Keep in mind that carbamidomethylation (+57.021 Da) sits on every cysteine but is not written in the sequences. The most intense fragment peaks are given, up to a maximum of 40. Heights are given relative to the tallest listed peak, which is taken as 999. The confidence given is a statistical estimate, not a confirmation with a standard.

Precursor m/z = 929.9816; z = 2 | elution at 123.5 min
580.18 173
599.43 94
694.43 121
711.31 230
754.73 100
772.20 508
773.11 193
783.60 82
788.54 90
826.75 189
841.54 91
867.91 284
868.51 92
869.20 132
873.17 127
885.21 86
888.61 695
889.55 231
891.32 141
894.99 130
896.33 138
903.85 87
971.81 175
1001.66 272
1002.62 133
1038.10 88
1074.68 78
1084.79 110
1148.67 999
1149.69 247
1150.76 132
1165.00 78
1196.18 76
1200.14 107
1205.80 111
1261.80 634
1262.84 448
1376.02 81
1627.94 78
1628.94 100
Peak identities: 580.18 b6-18; 694.43 b7-17; 711.31 b7; 772.20 y14(2+); 841.54 b8-17; 873.17 y16(2+); 888.61 y8; 889.55 y8+i; 971.81 b9; 1001.66 y9; 1002.62 y9+i; 1148.67 y10; 1149.69 y10+i; 1261.80 y11; 1262.84 y11+i; 1627.94 b15
What it could be: {"NDSPAIIFIDELDAIGR": 0.99}
Formula: C82H131N21O28
Calculated mass: 1857.9472 Da
Precursor mass error: +0.8 ppm
Bonds covered: 7 of 16
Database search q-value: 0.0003
Source protein: ATP-dependent zinc metalloprotease FtsH (ftsH, Q601M7)
Location: 319-335

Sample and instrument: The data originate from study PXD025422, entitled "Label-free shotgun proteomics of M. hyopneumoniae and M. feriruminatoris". Species listed for the study: Mesomycoplasma hyopneumoniae 232 and Mycoplasma feriruminatoris. Digested with trypsin. Precursors were fragmented using CID; instrument: LTQ Orbitrap Velos. Low-resolution MS/MS; allow 0.5 m/z on fragment masses.